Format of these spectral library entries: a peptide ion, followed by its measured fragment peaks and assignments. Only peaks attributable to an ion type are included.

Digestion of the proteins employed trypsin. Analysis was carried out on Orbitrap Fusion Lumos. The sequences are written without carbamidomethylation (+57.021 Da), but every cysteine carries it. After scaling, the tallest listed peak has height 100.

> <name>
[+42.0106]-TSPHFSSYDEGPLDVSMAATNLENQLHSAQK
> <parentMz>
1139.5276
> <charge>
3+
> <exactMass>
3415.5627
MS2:
1250.493|100 (b_11)
1193.471|56 (b_10)
1064.427|55 (b_9)
570.299|44 (y_5)
326.170|37 (PLD internal)
465.208|34 (b_4)
383.191|32 (GPLD internal)
1054.525|30 (y_9)
612.276|27 (b_5)
433.240|26 (y_4)
1575.658|22 (b_14)
699.313|21 (b_6)
931.392|21 (b_8-H2O)
925.480|19 (y_8)
1453.727|17 (y_13)
1167.605|16 (y_10)
1524.773|16 (y_14)
786.336|16 (b_7)
949.405|13 (b_8)
1382.689|13 (y_12)
674.285|11 (b_12++)
110.071|11 (imm. H)
584.286|11 (a_5)
235.118|10 (PH internal)
346.209|10 (y_3)
683.384|9 (y_6)
437.213|8 (a_4)
258.144|8 (y_2-NH3)
1460.631|8 (b_13)
552.289|7 (y_5-H2O)
1507.749|7 (y_14-NH3)
1281.667|7 (y_11)
1436.703|7 (y_13-NH3)
290.118|6 (SMA internal)
207.124|6 (PH-CO internal)
768.325|6 (b_7-H2O)
213.086|5 (b_2-H2O)
302.133|5 (DVS internal)
1264.624|5 (y_11-NH3)
275.171|5 (y_2)
284.125|5 (EGP internal)
730.824|5 (b_13++)
219.079|5 (SM internal)
104.052|5 (imm. M)
1307.616|5 (y_24-NH3++)
625.753|4 (b_11++)
268.166|4 (GPL internal)
129.101|4 (y_1-H2O)
779.332|4 (b_14-H2O++)
//
Assignment confidence: 99%

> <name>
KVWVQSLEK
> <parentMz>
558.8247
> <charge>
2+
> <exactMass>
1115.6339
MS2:
889.476|100 (y_7)
129.102|92 (y_1-H2O)
1116.635|50 (precursor)
988.542|42 (y_8)
703.398|25 (y_6)
604.329|17 (y_5)
476.270|15 (y_4)
147.113|13 (y_1)
587.304|9 (y_5-NH3)
228.170|9 (b_2)
286.155|8 (VW internal)
872.448|6 (y_7-NH3)
130.086|6 (y_1-NH3)
276.155|6 (y_2)
970.532|6 (b_8)
728.405|6 (b_6)
210.160|5 (b_2-H2O)
101.107|5 (a_1)
211.144|4 (b_2-NH3)
258.143|4 (y_2-H2O)
159.091|4 (imm. W)
841.486|4 (b_7)
200.176|4 (a_2)
389.239|3 (y_3)
501.243|3 (WVQS internal)
458.224|2 (QSLE internal)
228.132|2 (VQ internal)
710.394|2 (b_6-H2O)
871.463|2 (y_7-H2O)
258.159|2 (VW-CO internal)
102.054|2 (imm. E)
216.096|2 (QS internal)
641.375|2 (b_5)
//
Assignment confidence: 99%

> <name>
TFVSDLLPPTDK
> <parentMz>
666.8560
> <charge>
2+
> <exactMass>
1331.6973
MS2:
557.292|100 (y_5)
221.128|56 (a_2)
249.123|34 (b_2)
985.518|20 (y_9)
1084.587|13 (y_10)
670.376|9 (y_6)
539.281|9 (y_5-H2O)
411.185|9 (PPTD internal)
460.239|8 (y_4)
120.081|7 (imm. F)
898.486|6 (y_8)
316.149|4 (SDL internal)
348.192|4 (b_3)
783.459|3 (y_7)
302.134|2 (VSD internal)
532.238|2 (b_5-H2O)
645.320|2 (b_6-H2O)
187.107|2 (VS internal)
663.335|2 (b_6)
415.218|2 (VSDL internal)
296.160|2 (PPT internal)
262.139|2 (y_2)
363.186|2 (y_3)
550.249|1 (b_5)
314.133|1 (PTD internal)
147.113|1 (y_1)
129.102|1 (y_1-H2O)
284.124|1 (VSD-H2O internal)
442.230|1 (y_4-H2O)
449.201|1 (FVSD internal)
//
Assignment confidence: 99%